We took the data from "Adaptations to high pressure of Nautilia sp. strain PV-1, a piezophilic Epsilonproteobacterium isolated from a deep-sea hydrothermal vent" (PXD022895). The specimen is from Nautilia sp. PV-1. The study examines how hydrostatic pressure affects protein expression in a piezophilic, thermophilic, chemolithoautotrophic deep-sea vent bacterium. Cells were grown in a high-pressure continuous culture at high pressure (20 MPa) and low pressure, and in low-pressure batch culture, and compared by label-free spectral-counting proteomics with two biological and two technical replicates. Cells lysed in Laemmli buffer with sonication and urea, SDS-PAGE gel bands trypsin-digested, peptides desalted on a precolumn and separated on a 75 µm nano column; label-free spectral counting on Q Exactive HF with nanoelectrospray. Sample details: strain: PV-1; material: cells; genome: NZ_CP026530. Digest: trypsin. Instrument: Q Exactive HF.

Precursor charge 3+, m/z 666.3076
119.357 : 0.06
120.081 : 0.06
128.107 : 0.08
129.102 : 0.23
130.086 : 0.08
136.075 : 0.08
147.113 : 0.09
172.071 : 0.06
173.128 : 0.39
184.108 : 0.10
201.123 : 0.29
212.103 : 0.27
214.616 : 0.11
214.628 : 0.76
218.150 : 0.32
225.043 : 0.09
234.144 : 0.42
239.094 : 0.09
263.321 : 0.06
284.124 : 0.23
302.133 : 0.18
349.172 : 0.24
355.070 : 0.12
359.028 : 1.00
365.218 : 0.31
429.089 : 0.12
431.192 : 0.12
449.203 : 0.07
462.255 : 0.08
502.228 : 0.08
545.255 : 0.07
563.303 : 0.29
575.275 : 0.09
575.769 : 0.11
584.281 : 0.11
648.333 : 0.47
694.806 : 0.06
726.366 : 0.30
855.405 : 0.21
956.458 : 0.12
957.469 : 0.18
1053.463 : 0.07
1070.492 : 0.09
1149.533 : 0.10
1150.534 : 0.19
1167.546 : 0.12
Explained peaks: 129.102 [y1-H2O]; 130.086 [y1-NH3]; 136.075 [Imm-Y]; 147.113 [y1]; 172.071 [internal NG]; 173.128 [a2]; 184.108 [internal NP-CO]; 201.123 [b2]; 212.103 [internal NP]; 234.144 [y2]; 349.172 [y3]; 462.255 [y4]; 545.255 [b5]; 563.303 [y5]; 575.275 [y10-H2O++]; 575.769 [y10-NH3++]; 584.281 [y10++]; 726.366 [y6]; 855.405 [y7]; 956.458 [y8]; 1053.463 [y9-NH3]; 1070.492 [y9]; 1149.533 [y10-H2O]; 1150.534 [y10-NH3]; 1167.546 [y10]
Shortlist:
- VTTDQNGNPNTEYTIDSK, 99%
Formula: C82H129N23O35 | Calculated mass: 1995.9021 Da | Error: -0.6 ppm | Backbone bonds with an ion: 12 of 17 | Protein match: General secretory pathway protein D (NAMH_1263, B9L5L8) | Location: 297-314 | Residues the ladder does not order: V1-T2, T3-Q5, N6-N8